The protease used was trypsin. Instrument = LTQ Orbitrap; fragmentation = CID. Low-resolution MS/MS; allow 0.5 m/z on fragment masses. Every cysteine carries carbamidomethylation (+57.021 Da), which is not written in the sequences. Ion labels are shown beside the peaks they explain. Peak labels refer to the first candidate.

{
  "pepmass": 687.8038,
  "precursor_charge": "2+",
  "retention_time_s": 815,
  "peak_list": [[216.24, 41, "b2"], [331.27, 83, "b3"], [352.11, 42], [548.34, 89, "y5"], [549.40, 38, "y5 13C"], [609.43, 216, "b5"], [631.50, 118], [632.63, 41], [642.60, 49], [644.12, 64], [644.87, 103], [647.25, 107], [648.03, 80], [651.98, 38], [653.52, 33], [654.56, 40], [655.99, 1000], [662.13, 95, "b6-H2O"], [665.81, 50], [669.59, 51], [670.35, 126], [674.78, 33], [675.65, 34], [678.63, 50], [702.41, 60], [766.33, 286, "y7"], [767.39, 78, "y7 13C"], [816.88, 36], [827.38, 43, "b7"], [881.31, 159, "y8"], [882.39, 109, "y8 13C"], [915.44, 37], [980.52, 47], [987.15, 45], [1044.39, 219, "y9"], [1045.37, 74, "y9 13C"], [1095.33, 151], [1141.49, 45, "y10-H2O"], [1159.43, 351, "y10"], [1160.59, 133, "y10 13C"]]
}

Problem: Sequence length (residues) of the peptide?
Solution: 12 amino acid residues.

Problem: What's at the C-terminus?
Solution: Arginine, written R.

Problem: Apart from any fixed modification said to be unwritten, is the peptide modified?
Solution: Yes. To report: oxidation on M7.

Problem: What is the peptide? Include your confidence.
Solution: SKDYDAM(ox)SANTR
How sure: 99%

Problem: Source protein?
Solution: RuvB-like helicase (Tb04.29M18.640, Q583J3), residues 213 to 224.

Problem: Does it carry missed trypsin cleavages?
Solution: The peptide has 1, after K2.